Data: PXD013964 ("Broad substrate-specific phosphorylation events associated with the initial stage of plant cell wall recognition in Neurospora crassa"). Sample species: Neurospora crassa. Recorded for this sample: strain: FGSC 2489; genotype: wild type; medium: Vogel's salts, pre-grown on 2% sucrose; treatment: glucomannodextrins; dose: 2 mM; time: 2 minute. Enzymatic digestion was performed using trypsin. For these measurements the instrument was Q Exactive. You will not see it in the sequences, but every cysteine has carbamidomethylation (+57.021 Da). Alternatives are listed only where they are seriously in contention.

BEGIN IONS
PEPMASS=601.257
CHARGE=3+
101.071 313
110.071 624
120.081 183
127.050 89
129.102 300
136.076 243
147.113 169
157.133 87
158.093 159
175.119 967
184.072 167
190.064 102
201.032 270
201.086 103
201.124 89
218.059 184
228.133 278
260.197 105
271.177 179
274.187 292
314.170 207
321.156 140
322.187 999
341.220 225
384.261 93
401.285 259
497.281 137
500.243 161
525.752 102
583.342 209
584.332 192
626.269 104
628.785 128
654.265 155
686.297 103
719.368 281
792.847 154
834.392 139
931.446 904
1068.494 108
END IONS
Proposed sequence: GCGGVDGMHPDGSATEVR
Confidence: confident, 99%
Close rivals: none
Mods: only the fixed ones | Formula: C70H112N24O28S2 | Theoretical neutral mass: 1800.7519 Da | Source protein: Pyridoxal reductase (mig-9, Q7S2K8) | Location: 83-100 | Organism: Neurospora crassa | Neutral mass: 1800.749 Da
Ions assigned: y1 at 175.119, y2 at 274.187, y7 at 719.368, y8 at 834.392, y9 at 931.446, y10 at 1068.494, y12++ at 628.785, y13++ at 686.297, y16++ at 792.847, b2 at 218.059, y1-NH3 at 158.093, y10-H2O++ at 525.752, a2 at 190.064, imm H at 110.071